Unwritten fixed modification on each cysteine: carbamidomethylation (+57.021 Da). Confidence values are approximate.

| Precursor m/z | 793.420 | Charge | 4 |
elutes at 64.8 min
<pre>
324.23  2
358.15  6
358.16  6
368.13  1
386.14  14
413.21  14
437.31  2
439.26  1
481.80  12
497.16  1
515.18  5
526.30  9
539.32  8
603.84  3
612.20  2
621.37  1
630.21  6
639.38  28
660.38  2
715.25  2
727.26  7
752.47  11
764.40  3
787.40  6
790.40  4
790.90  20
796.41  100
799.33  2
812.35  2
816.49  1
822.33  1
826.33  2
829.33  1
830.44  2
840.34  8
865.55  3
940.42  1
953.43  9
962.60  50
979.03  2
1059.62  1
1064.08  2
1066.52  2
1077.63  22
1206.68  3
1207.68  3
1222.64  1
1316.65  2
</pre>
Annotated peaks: 830.44 = y8 | 979.03 = y18^2 | 1064.08 = y20^2 | 1222.64 = y23^2
Sequence: DVIATGGIDTTAVLFDRPSGQILSTLTGHSK, 60%; else something unlisted, 40%

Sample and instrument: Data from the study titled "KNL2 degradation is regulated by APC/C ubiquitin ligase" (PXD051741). Derived from Arabidopsis thaliana. Proteolysis was carried out with trypsin. Note that the instrument was maXis.